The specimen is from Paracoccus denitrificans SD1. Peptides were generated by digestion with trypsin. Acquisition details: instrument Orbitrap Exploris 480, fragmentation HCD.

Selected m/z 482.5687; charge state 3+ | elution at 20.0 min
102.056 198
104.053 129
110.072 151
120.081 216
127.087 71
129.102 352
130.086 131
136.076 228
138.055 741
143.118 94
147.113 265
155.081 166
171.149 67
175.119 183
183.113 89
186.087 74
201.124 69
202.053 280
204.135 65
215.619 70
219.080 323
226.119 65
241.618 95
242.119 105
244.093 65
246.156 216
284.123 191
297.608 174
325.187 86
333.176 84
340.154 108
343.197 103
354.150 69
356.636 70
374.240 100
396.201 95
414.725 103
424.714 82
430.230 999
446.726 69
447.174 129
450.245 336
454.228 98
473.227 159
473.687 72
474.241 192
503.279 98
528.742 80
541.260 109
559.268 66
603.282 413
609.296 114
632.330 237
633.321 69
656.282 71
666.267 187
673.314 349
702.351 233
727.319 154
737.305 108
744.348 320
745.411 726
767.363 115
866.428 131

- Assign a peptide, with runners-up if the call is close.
  1. DKVMEVANEPGEK 99%

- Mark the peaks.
  102.056 imm E, 104.053 imm M, 129.102 y1-H2O, 130.086 y1-NH3, 147.113 y1, 215.619 y4++, 226.119 b2-H2O, 284.123 EPG internal, 325.187 b3-H2O, 333.176 y3, 343.197 b3, 430.230 y4, 474.241 b4, 541.260 y5-H2O, 559.268 y5, 603.282 b5, 656.282 y6-NH3, 673.314 y6, 702.351 b6, 727.319 y7-NH3, 744.348 y7

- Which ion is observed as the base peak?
  Peak m/z 430.230 -> y4: the last 4 residues (PGEK), charge 1+.

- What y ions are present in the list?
  y1, y3, y4, y5, y6 and y7.

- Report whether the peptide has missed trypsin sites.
  Missed cleavages: 1; C-terminal to K2.

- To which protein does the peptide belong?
  Amino acid/amide ABC transporter substrate-binding protein, HAAT family (Pden_3932, A1B904), residues 327 to 339.